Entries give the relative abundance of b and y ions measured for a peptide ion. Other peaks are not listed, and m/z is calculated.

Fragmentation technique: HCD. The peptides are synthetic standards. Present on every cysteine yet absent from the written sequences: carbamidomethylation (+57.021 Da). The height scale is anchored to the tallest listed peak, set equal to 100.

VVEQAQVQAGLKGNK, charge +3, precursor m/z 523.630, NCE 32
131.081 (rel. 12) y2++
147.113 (rel. 88) y1
199.144 (rel. 89) b2
261.156 (rel. 11) y2
318.177 (rel. 29) y3
408.240 (rel. 15) y8++
446.272 (rel. 21) y4
457.775 (rel. 37) y9++
521.804 (rel. 24) y10++
557.322 (rel. 89) y11++
616.378 (rel. 38) y6
621.352 (rel. 29) y12++
655.341 (rel. 50) b6
685.873 (rel. 100) y13++
687.415 (rel. 66) y7
815.473 (rel. 65) y8
914.542 (rel. 50) y9
1042.600 (rel. 15) y10
1113.637 (rel. 29) y11

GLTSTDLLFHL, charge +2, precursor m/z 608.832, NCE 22
132.102 (rel. 2) y1
171.113 (rel. 48) b2
269.161 (rel. 21) y2
272.160 (rel. 52) b3
359.193 (rel. 7) b4
416.229 (rel. 32) y3
429.740 (rel. 3) y7++
460.240 (rel. 6) b5
473.256 (rel. 3) y8++
523.779 (rel. 100) y9++
529.313 (rel. 37) y4
543.285 (rel. 11) b10++
575.267 (rel. 6) b6
580.322 (rel. 4) y10++
642.397 (rel. 19) y5
688.351 (rel. 10) b7
757.424 (rel. 44) y6
801.435 (rel. 7) b8
858.472 (rel. 56) y7
945.504 (rel. 82) y8
948.504 (rel. 3) b9
1046.552 (rel. 78) y9
1085.563 (rel. 2) b10

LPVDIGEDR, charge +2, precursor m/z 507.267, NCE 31
175.119 (rel. 7) y1
211.144 (rel. 15) b2
290.146 (rel. 6) y2
310.213 (rel. 3) b3
402.198 (rel. 1) y7++
419.188 (rel. 2) y3
425.239 (rel. 9) b4
450.725 (rel. 100) y8++
476.210 (rel. 19) y4
538.324 (rel. 2) b5
589.294 (rel. 16) y5
704.321 (rel. 42) y6
724.388 (rel. 1) b7
803.389 (rel. 29) y7
900.442 (rel. 15) y8

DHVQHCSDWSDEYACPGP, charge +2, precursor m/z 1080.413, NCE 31
116.071 (rel. 19) y1
173.092 (rel. 36) y2
253.093 (rel. 7) b2
270.145 (rel. 100) y3
352.162 (rel. 4) b3
430.175 (rel. 20) y4
480.220 (rel. 5) b4
583.228 (rel. 3) b9++
617.279 (rel. 6) b5
626.744 (rel. 2) b10++
684.257 (rel. 16) b11++
748.778 (rel. 29) b12++
777.310 (rel. 5) b6
830.310 (rel. 11) b13++
864.342 (rel. 4) b7
865.829 (rel. 8) b14++
945.844 (rel. 2) b15++
979.369 (rel. 12) b8
1165.448 (rel. 6) b9
1252.480 (rel. 4) b10
1367.507 (rel. 7) b11
1496.550 (rel. 6) b12
1659.613 (rel. 5) b13
1730.650 (rel. 7) b14
1890.681 (rel. 5) b15

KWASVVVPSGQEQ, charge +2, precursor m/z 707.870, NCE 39
147.076 (rel. 100) y1
276.119 (rel. 32) y2
315.182 (rel. 15) b2
385.732 (rel. 1) b7++
386.219 (rel. 20) b3
404.178 (rel. 5) y3
461.199 (rel. 6) y4
473.251 (rel. 13) b4
548.231 (rel. 7) y5
572.319 (rel. 48) b5
645.284 (rel. 86) y6
671.388 (rel. 69) b6
744.352 (rel. 9) y7
770.456 (rel. 59) b7
867.509 (rel. 1) b8
954.541 (rel. 3) b9
1011.562 (rel. 2) b10
1139.621 (rel. 2) b11

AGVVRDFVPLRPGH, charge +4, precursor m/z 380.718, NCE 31
129.066 (rel. 5) b2
156.077 (rel. 17) y1
213.098 (rel. 2) y2
228.134 (rel. 1) b3
233.630 (rel. 1) y4++
290.172 (rel. 1) y5++
310.151 (rel. 10) y3
338.698 (rel. 47) y6++
388.232 (rel. 5) y7++
398.556 (rel. 1) y10+++
431.579 (rel. 7) y11+++
464.602 (rel. 3) y12+++
466.252 (rel. 7) y4
483.609 (rel. 6) y13+++
519.280 (rel. 3) y9++
579.336 (rel. 18) y5
597.331 (rel. 1) y10++
598.331 (rel. 2) b6
646.865 (rel. 6) y11++
676.389 (rel. 100) y6
775.457 (rel. 2) y7
1037.553 (rel. 1) y9

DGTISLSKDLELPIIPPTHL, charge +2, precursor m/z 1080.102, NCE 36
173.056 (rel. 1) b2
269.161 (rel. 11) y2
274.103 (rel. 7) b3
370.208 (rel. 2) y3
387.187 (rel. 1) b4
467.261 (rel. 9) y4
474.219 (rel. 2) b5
564.314 (rel. 100) y5
580.296 (rel. 1) b11++
587.304 (rel. 1) b6
636.838 (rel. 1) b12++
674.336 (rel. 1) b7
677.398 (rel. 4) y6
685.364 (rel. 1) b13++
802.430 (rel. 1) b8
887.011 (rel. 1) y16++
887.535 (rel. 7) y8
917.457 (rel. 3) b9
1000.619 (rel. 1) y9
1014.554 (rel. 1) b19++
1022.588 (rel. 1) y19++
1030.542 (rel. 2) b10
1129.662 (rel. 1) y10
1159.584 (rel. 3) b11
1242.746 (rel. 1) y11
1272.668 (rel. 3) b12
1369.721 (rel. 1) b13
1482.805 (rel. 1) b14
1485.868 (rel. 1) y13
1572.900 (rel. 1) y14
1595.889 (rel. 1) b15

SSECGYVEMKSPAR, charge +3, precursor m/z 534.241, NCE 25
175.071 (rel. 22) b2
175.119 (rel. 2) y1
304.114 (rel. 3) b3
343.209 (rel. 2) y3
345.192 (rel. 8) y6++
409.713 (rel. 7) y7++
430.241 (rel. 9) y4
459.247 (rel. 10) y8++
464.145 (rel. 3) b4
540.779 (rel. 7) y9++
558.336 (rel. 2) y5
569.290 (rel. 64) y10++
649.305 (rel. 100) y11++
689.376 (rel. 3) y6
713.826 (rel. 84) y12++
757.342 (rel. 12) y13++
818.419 (rel. 6) y7